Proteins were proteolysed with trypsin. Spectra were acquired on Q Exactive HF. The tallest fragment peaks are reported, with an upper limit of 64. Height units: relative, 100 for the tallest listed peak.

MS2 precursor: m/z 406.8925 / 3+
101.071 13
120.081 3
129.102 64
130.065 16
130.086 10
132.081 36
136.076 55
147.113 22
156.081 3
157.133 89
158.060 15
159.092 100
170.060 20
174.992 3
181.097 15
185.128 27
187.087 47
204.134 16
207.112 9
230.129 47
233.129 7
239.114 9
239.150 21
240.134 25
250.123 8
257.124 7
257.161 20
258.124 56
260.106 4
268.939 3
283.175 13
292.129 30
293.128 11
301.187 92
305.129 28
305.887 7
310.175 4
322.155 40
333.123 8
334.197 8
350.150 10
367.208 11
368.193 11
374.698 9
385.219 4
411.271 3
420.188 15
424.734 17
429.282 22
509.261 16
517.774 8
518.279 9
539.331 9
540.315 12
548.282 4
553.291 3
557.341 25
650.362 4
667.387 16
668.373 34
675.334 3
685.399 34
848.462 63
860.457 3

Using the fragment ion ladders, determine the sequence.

At charge 3+, a precursor m/z of 406.8925 gives a neutral mass of 1217.656 Da.

Stepping through the y ions from the C-terminus, beginning from water plus a proton (19.018):
y1 147.113: +128.095 = K
y2 204.134: +57.021 = G
y3 301.187: +97.053 = P
y4 429.282: +128.095 = K
y5 557.341: +128.059 = Q
y6 685.399: +128.058 = Q
y7 848.462: +163.063 = Y
What is left from the last y ion to MH+: 370.20 = residues left unassigned

So far the sequence reads [370.20 Da]YQQKPGK, with masses in place of the unread parts.

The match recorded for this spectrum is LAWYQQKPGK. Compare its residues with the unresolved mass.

- LAW: calculated 370.200, observed 370.20
Whole peptide: calculated 1217.656 Da, measured 1217.656.

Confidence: 0.99
Fragment annotation: 101.071 imm. Q, 129.102 y1-H2O, 130.086 y1-NH3, 136.076 imm. Y, 147.113 y1, 157.133 a2, 159.092 imm. W, 185.128 b2, 204.134 y2, 230.129 internal AW-CO, 257.124 internal QQ, 257.161 internal QK, 258.124 internal AW, 283.175 y3-H2O, 292.129 internal YQ, 301.187 y3, 322.155 internal WY-CO, 350.150 internal WY, 385.219 internal QQK, 411.271 y4-H2O, 420.188 internal YQQ, 424.734 y7(2+), 429.282 y4, 509.261 y8-NH3(2+), 517.774 y8(2+), 518.279 y8(2+) 13C, 540.315 y5-NH3, 548.282 internal YQQK, 553.291 y9(2+), 557.341 y5, 668.373 y6-NH3, 685.399 y6, 848.462 y7